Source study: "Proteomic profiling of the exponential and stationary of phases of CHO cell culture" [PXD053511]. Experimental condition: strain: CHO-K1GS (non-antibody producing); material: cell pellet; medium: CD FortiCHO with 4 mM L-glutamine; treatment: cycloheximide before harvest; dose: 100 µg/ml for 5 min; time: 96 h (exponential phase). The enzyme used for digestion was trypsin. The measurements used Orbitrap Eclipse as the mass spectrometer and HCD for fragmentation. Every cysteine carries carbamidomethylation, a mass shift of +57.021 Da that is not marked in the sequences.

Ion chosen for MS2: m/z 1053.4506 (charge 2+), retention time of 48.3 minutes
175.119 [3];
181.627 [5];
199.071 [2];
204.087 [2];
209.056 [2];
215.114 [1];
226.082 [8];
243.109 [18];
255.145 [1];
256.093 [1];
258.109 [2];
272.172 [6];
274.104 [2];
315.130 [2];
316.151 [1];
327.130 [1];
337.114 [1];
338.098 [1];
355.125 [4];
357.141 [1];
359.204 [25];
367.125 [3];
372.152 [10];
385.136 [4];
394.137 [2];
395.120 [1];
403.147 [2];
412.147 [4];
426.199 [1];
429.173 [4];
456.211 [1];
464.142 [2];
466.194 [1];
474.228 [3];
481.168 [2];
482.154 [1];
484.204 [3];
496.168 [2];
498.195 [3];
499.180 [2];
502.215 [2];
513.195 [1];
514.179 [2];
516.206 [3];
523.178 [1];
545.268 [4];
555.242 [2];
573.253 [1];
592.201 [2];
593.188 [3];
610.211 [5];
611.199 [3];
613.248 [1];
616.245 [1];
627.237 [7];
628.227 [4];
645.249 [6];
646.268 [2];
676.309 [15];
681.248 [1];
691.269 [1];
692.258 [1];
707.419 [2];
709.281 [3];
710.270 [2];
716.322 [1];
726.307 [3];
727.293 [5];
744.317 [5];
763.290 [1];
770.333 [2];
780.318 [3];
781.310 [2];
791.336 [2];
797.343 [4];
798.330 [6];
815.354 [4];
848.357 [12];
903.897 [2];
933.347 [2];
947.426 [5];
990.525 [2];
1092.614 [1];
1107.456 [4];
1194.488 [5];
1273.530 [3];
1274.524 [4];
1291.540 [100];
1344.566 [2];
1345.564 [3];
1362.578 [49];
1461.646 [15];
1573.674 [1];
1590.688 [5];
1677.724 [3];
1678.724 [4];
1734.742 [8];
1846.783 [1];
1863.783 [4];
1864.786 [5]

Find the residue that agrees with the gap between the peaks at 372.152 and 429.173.
The gap amounts to 57.021; the matching residue is glycine (G) at residue mass 57.021.

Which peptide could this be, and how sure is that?
- NQEGSEVAPSCVGDMADSPR [99%]

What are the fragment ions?
175.119 = y1 | 272.172 = y2 | 359.204 = y3 | 474.228 = y4 | 545.268 = y5 | 676.309 = y6 | 791.336 = y7 | 848.357 = y8 | 947.426 = y9 | 1107.456 = y10 | 1194.488 = y11 | 1291.540 = y12 | 646.268 = y12 2+ | 1362.578 = y13 | 1461.646 = y14 | 1590.688 = y15 | 1677.724 = y16 | 1734.742 = y17 | 1863.783 = y18 | 243.109 = b2 | 372.152 = b3 | 429.173 = b4 | 516.206 = b5 | 645.249 = b6 | 744.317 = b7 | 815.354 = b8 | 255.145 = y2-NH3 | 1273.530 = y12-H2O | 1274.524 = y12-NH3 | 1344.566 = y13-H2O | 1573.674 = y15-NH3 | 226.082 = b2-NH3 | 355.125 = b3-NH3 | 412.147 = b4-NH3 | 498.195 = b5-H2O | 499.180 = b5-NH3 | 627.237 = b6-H2O | 628.227 = b6-NH3 | 726.307 = b7-H2O | 727.293 = b7-NH3 | 797.343 = b8-H2O | 798.330 = b8-NH3 | 215.114 = a2 | 716.322 = a7 | 256.093 = EGS-H2O internal | 258.109 = QE internal | 274.104 = EGS internal | 315.130 = QEG internal | 316.151 = SEV internal | 403.147 = EGSE internal | 1345.564 = y13-H2O 13C | 1678.724 = y16 13C | 1864.786 = y18 13C

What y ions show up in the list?
y1, y2, y3, y4, y5, y6, y7, y8, y9, y10, y11, y12, y13, y14, y15, y16, y17 and y18.

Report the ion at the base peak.
m/z 1291.540 is y12: the last 12 residues (PSCVGDMADSPR), charge 1+.

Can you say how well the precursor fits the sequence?
Theoretical m/z = 1053.4468, thus error = +3.6 ppm.

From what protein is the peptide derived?
Septin-9 (Septin9, A0A9J7JUL8), residues 258 to 277 (other genes whose proteins hold it: 4).